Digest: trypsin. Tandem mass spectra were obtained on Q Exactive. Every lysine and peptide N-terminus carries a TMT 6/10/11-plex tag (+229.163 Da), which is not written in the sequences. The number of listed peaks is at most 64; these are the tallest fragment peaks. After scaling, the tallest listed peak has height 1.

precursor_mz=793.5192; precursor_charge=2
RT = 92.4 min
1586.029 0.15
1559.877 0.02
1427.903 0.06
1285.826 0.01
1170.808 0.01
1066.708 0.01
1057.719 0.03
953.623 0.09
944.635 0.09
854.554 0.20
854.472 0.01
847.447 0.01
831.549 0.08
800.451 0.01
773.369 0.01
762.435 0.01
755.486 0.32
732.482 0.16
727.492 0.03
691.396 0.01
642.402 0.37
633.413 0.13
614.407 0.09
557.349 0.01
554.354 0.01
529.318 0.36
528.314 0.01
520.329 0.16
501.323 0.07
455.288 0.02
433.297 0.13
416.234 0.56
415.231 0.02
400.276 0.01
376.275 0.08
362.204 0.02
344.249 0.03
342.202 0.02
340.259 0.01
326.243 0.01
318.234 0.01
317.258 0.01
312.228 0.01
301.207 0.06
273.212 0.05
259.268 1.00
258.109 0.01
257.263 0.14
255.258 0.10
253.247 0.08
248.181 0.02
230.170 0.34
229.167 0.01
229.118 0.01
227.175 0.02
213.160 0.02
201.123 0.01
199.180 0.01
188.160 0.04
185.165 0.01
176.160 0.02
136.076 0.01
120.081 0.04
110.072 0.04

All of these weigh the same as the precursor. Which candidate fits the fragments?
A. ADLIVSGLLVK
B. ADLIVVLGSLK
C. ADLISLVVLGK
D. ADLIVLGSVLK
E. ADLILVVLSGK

E, i.e. ADLILVVLSGK. Looking at matched b and y ions, we get 9 for A, 11 for B, 10 for C, 11 for D and 18 for E.

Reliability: 99%
Annotated peaks: 376.28 y1, 433.30 y2, 520.33 y3, 633.41 y4, 732.48 y5, 831.55 y6, 944.64 y7, 1057.72 y8, 1170.81 y9, 1285.83 y10, 301.21 b1, 416.23 b2, 529.32 b3, 642.40 b4, 755.49 b5, 854.55 b6, 953.62 b7, 1066.71 b8, 273.21 a1, 501.32 a3, 614.41 a4, 727.49 a5, 1586.03 parent, 185.17 int(LV-CO), 199.18 int(LI-CO), 201.12 int(LS), 213.16 int(LV), 227.18 int(LI), 229.12 int(DL), 312.23 int(LVV), 326.24 int(ILV), 340.26 int(LIL), 342.20 int(DLI), 455.29 int(DLIL), 230.17 intact tag